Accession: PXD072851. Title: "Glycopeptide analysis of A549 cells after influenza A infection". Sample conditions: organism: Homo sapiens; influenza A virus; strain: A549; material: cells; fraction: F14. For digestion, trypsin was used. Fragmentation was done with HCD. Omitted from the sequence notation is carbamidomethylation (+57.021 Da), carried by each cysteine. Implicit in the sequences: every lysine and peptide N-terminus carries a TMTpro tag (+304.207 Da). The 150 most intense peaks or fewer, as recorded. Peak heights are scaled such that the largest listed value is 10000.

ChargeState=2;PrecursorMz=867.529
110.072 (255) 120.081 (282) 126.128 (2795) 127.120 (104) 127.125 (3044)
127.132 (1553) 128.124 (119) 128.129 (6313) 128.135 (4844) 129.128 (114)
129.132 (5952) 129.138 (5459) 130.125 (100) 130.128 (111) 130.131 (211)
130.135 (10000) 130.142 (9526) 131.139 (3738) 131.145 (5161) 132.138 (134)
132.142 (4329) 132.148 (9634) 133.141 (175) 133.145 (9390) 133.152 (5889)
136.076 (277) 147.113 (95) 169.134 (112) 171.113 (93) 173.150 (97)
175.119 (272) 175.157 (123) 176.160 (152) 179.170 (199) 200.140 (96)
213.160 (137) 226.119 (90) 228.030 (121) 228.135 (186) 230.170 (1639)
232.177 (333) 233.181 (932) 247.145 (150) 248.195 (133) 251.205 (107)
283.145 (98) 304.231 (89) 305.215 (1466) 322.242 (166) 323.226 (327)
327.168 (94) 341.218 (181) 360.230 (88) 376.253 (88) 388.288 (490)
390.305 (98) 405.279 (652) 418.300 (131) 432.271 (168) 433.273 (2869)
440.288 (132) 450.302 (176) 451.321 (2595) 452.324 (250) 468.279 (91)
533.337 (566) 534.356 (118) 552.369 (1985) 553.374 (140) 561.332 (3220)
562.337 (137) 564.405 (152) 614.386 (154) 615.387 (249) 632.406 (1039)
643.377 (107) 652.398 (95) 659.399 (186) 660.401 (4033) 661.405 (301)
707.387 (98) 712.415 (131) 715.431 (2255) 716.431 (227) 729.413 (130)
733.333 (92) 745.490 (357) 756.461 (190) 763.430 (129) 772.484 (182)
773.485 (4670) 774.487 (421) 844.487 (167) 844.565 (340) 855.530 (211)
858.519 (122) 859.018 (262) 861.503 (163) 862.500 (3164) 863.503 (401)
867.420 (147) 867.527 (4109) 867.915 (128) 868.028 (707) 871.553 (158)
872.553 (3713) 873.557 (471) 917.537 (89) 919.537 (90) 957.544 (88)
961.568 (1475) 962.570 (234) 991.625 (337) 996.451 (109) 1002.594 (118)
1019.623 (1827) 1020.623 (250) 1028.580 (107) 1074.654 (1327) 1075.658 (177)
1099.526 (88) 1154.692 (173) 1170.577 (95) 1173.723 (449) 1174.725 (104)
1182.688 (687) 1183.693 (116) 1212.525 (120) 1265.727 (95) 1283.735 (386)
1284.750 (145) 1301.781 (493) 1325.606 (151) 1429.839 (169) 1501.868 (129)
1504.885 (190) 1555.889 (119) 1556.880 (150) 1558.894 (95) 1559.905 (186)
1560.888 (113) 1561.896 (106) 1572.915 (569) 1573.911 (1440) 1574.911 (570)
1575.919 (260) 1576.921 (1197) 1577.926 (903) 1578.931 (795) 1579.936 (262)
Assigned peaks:
mz,ion
451.321,y1
552.369,y2
715.431,y3
862.500,y4
961.568,y5
1074.654,y6
1173.723,y7
1301.781,y8
433.273,b1
561.332,b2
660.401,b3
773.485,b4
872.553,b5
1019.623,b6
1182.688,b7
1283.735,b8
534.356,y2-H2O
844.487,y4-H2O
643.377,b3-NH3
756.461,b4-NH3
855.530,b5-NH3
1002.594,b6-NH3
1265.727,b8-H2O
405.279,a1
533.337,a2
632.406,a3
745.490,a4
844.565,a5
991.625,a6
1154.692,a7
858.519,p-H2O²⁺
859.018,p-NH3²⁺
867.527,p²⁺
200.140,int(QV-CO)
213.160,int(VL)
228.135,int(QV)
247.145,int(VF)
341.218,int(QVL)
360.230,int(LVF)
440.288,int(QVLV)
120.081,immonium F
136.076,immonium Y
305.215,whole tag
126.128,tag reporter
127.120,tag reporter
127.125,tag reporter
127.132,tag reporter
128.124,tag reporter
128.129,tag reporter
128.135,tag reporter
129.128,tag reporter
129.132,tag reporter
129.138,tag reporter
130.128,tag reporter
130.131,tag reporter
130.135,tag reporter
130.142,tag reporter
131.139,tag reporter
131.145,tag reporter
132.138,tag reporter
132.142,tag reporter
132.148,tag reporter
133.141,tag reporter
133.145,tag reporter
133.152,tag reporter
452.324,y1 iso1
553.374,y2 iso1
562.337,b2 iso1
661.405,b3 iso1
716.431,y3 iso1
774.487,b4 iso1
863.503,y4 iso1
868.028,p²⁺ iso1
873.557,b5 iso1
962.570,y5 iso1
1020.623,b6 iso1
1075.658,y6 iso1
1174.725,y7 iso1
1183.693,b7 iso1
Proposed peptide: QQVLVFYTK
Match probability: 99%
Monoisotopic mass: 1733.0373 Da | Backbone bonds with an ion: 8 of 8 | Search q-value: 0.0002 | From protein: FHF complex subunit HOOK interacting protein 2A (FHIP2A, Q5W0V3) | Position in protein: 105-113